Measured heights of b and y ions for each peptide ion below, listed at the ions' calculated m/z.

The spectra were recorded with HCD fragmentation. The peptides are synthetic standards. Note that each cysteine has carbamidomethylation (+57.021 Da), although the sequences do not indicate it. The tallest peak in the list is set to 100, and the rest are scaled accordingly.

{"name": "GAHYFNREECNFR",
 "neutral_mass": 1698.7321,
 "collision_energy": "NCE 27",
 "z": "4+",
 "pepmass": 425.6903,
 "masses": [175.1190,266.1248,282.8050,322.1874,325.8192,423.7039,429.1881,436.2303,488.2252,505.7273,552.7465,562.7487,576.2565,596.2609,632.7618,689.7833],
 "heights": [61,39,5,100,6,20,17,46,50,5,79,20,8,9,13,6],
 "ion": ["y(1)","b(3)","b(7)^3","y(2)","b(8)^3","b(7)^2","b(4)","y(3)","b(8)^2","y(7)^2","b(9)^2","y(8)^2","b(5)","y(4)","b(10)^2","b(11)^2"]}

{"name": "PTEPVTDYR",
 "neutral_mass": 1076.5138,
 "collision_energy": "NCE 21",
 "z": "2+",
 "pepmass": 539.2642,
 "masses": [175.1190,199.1077,327.1663,328.1503,338.1823,375.6927,425.2031,440.2140,453.2092,490.7378,524.2715,554.2569,625.3192,653.3253,740.3461,750.3781,879.4207,980.4683],
 "heights": [1,26,1,46,58,7,1,6,3,1,3,8,2,3,43,100,40,17],
 "ion": ["y(1)","b(2)","y(5)^2","b(3)","y(2)","y(6)^2","b(4)","y(7)^2","y(3)","y(8)^2","b(5)","y(4)","b(6)","y(5)","b(7)","y(6)","y(7)","y(8)"]}

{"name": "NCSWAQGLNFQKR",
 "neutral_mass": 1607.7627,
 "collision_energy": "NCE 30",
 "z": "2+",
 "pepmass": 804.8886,
 "masses": [175.1190,275.0808,303.2139,362.1129,431.2725,495.7776,531.2961,548.1922,578.3409,619.2293,624.3358,667.8518,692.3839,747.2879,747.8672,862.4894,990.5479,1061.5851,1247.6643,1334.6964],
 "heights": [20,70,8,27,10,2,7,3,10,10,13,24,29,3,23,72,62,100,35,32],
 "ion": ["y(1)","b(2)","y(2)","b(3)","y(3)","y(8)^2","y(9)^2","b(4)","y(4)","b(5)","y(10)^2","y(11)^2","y(5)","b(6)","y(12)^2","y(7)","y(8)","y(9)","y(10)","y(11)"]}

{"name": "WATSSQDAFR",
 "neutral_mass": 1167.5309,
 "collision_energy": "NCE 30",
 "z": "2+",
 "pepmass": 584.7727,
 "masses": [175.1190,258.1237,322.1874,359.1714,393.2245,456.2145,508.2514,636.3100,723.3420,810.3741,911.4218,982.4589],
 "heights": [8,27,4,8,14,3,9,11,26,39,100,40],
 "ion": ["y(1)","b(2)","y(2)","b(3)","y(3)","y(8)^2","y(4)","y(5)","y(6)","y(7)","y(8)","y(9)"]}

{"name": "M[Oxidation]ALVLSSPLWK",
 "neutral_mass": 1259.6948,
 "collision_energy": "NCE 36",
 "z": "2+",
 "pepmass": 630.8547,
 "masses": [147.1128,219.0798,332.1638,333.1921,431.2323,446.2762,543.3289,630.3610,631.3484,717.3930,830.4771,929.5455,1042.6295,1113.6666],
 "heights": [15,80,100,43,18,5,66,29,27,39,51,40,13,5],
 "ion": ["y(1)","b(2)","b(3)","y(2)","b(4)","y(3)","y(4)","y(5)","b(6)","y(6)","y(7)","y(8)","y(9)","y(10)"]}

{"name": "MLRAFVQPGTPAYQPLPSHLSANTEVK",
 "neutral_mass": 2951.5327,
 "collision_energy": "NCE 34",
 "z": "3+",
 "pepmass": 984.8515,
 "masses": [147.1128,246.1812,401.2329,423.7364,472.2628,472.2701,476.2715,499.7669,500.7735,543.2829,551.2973,590.3144,591.8093,619.3384,635.3423,648.3513,661.3515,696.8777,716.8739,718.4069,748.3835,829.4296,846.4655,861.4677,926.4836,998.5266,1000.5397,1085.5586,1101.5874,1182.6113,1269.6772,1295.6954,1354.1866,1392.7482,1432.7406,1560.7992,1770.9359],
 "heights": [16,19,5,7,6,6,4,10,5,4,12,8,36,6,7,4,8,9,3,22,32,5,100,20,6,12,15,11,60,78,16,6,4,52,16,26,7],
 "ion": ["y(1)","y(2)","b(3)","b(7)^2","b(8)^2","b(4)","y(4)","y(9)^2","b(9)^2","y(10)^2","b(10)^2","y(5)","y(11)^2","b(5)","b(12)^2","y(12)^2","y(6)","y(13)^2","b(13)^2","b(6)","y(7)","b(15)^2","b(7)","y(8)","y(17)^2","y(9)","b(9)","y(10)","b(10)","y(11)","b(12)","y(12)","b(25)^2","y(13)","b(13)","b(14)","b(16)"]}